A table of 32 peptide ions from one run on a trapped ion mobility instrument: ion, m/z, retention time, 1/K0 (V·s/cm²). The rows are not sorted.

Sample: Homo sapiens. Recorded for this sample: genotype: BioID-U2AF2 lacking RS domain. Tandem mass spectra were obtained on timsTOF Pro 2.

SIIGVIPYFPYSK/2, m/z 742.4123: 90.7 min, 1/K0 1.023
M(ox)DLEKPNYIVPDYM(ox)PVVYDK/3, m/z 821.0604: 72.0 min, 1/K0 0.952
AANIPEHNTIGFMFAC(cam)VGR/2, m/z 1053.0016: 76.9 min, 1/K0 1.256
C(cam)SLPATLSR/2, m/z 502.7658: 45.3 min, 1/K0 0.875
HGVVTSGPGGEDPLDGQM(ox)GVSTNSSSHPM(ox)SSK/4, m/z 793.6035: 43.9 min, 1/K0 1.036
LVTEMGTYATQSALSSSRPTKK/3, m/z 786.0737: 53.5 min, 1/K0 1.032
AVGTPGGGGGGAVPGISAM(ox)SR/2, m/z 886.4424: 50.6 min, 1/K0 1.079
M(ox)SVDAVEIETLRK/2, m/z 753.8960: 53.5 min, 1/K0 1.069
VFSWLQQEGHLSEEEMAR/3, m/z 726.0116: 73.1 min, 1/K0 0.964
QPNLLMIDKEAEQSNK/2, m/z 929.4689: 57.3 min, 1/K0 1.189
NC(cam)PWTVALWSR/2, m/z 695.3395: 79.8 min, 1/K0 0.965
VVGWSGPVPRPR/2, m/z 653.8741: 51.5 min, 1/K0 0.992
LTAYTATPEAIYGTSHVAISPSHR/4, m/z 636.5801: 62.0 min, 1/K0 0.931
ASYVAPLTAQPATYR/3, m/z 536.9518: 59.2 min, 1/K0 0.905
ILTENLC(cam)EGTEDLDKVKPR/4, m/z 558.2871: 60.6 min, 1/K0 0.871
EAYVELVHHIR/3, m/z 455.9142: 49.2 min, 1/K0 0.786
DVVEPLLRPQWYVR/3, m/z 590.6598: 80.5 min, 1/K0 0.893
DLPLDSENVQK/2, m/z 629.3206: 52.4 min, 1/K0 0.950
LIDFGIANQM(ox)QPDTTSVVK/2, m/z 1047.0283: 74.1 min, 1/K0 1.199
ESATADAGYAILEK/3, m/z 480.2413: 58.9 min, 1/K0 0.846
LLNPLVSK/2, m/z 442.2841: 56.9 min, 1/K0 0.811
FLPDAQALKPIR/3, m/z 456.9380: 60.4 min, 1/K0 0.851
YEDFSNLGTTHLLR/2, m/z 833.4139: 66.3 min, 1/K0 1.081
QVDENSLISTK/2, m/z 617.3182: 45.8 min, 1/K0 0.977
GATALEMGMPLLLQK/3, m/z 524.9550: 88.1 min, 1/K0 0.857
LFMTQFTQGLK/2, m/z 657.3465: 76.8 min, 1/K0 0.967
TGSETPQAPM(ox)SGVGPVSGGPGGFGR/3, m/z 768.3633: 58.1 min, 1/K0 0.930
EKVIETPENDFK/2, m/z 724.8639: 44.2 min, 1/K0 1.008
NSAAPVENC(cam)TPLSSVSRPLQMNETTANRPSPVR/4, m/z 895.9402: 62.6 min, 1/K0 1.085
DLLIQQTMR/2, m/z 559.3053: 61.5 min, 1/K0 0.905
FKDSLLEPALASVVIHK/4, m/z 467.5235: 77.0 min, 1/K0 0.818
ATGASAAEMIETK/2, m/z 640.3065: 45.1 min, 1/K0 0.989